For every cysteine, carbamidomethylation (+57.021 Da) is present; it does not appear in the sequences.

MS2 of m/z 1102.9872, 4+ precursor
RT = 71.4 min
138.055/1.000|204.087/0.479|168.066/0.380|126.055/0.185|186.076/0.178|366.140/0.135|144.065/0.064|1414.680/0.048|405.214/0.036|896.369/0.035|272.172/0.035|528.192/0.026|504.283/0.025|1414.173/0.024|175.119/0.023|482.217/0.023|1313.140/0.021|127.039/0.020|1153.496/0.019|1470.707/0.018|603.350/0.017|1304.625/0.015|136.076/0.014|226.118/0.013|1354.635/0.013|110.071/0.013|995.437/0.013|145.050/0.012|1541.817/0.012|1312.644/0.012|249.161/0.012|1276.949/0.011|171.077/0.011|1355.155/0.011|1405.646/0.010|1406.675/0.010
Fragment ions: y1 +R (175.12) | y3 +FC (482.22) | y7 (896.37) | y8 +V (995.44) | y10 +SA (1153.50) | b3 +YIQ (405.21) | b4 +V (504.28) | b5 +V (603.35) | a2 (249.16) | HexNAc fragment oxonium (138.06) | HexNAc fragment oxonium (144.07) | HexNAc-2H2O oxonium (168.07) | HexNAc-H2O oxonium (186.08) | HexNAc oxonium (204.09) | HexHexNAc oxonium (366.14) | Hex2HexNAc oxonium (528.19) | Y0²⁺ (1312.64) | Y1²⁺ (1414.17) | Imm-H (110.07) | Imm-Y (136.08) | Y0²⁺ M+1 (1313.14) | Y1²⁺ M+1 (1414.68)
Best candidate: YIQVVYLHNNN[Glycan:HexNAc4Hex6]ISAVGQNDFCR
Posterior probability: 90%
Modifications: an N-glycan of composition HexNAc4Hex6 on N11; Formula: C183H286N38O85S; Calculated mass: 4407.8946 Da; Precursor mass error: +5.7 ppm; Share of listed intensity explained: 87%; Backbone bonds with an ion: 8 of 21; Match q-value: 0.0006; Protein match: Decorin (Dcn, P28654); Organism: Mus musculus; Residues the ladder does not order: Y1-Q3, Y6-I12, S13-A14, G16-D19, F20-C21

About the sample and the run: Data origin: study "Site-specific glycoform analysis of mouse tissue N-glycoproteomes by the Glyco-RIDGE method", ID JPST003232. The sample is from Mus musculus. Sample details: material: pancreas. Peptides were generated by digestion with trypsin. Spectra from LTQ Orbitrap Velos.